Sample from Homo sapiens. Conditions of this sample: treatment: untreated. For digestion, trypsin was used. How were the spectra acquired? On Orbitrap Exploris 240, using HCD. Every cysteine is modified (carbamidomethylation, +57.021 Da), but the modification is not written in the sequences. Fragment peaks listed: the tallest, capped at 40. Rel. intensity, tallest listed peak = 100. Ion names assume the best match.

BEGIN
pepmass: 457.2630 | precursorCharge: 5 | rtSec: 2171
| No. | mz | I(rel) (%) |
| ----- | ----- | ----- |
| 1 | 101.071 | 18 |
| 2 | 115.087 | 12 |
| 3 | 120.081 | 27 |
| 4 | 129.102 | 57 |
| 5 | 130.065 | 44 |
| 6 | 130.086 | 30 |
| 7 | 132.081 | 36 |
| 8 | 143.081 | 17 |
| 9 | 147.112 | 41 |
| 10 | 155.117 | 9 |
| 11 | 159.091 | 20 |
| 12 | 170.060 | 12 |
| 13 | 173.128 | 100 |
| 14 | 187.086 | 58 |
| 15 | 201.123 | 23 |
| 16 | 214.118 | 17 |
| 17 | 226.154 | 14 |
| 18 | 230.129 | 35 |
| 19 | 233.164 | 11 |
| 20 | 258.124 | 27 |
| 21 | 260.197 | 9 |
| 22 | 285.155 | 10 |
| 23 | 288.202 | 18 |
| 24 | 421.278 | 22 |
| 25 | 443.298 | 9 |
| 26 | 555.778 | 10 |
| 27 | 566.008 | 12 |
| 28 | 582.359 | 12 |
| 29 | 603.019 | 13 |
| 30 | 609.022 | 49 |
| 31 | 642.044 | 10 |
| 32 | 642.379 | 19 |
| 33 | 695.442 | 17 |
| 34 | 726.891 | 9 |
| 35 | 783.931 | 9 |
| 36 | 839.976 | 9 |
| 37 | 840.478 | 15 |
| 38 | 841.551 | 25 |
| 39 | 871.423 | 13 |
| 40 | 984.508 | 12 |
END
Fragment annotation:
129.102: y1-H2O
609.022: y15^3
147.112: y1
230.129: a2
130.086: y1-NH3
258.124: b2
841.551: y7
421.278: y7^2
159.091: imm W
642.379: y16^3+i
101.071: imm Q
695.442: int. PKKDII
566.008: y14^3
582.359: int. PKKDI
642.044: y16^3
260.197: y2
Sequences that fit:
1. AWTVEQLRSEQLPKKDIIK, probability 90%
Chemical formula: C103H172N28O30 | Share of listed intensity explained: 44% | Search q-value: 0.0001 | Precursor neutral mass: 2281.279 Da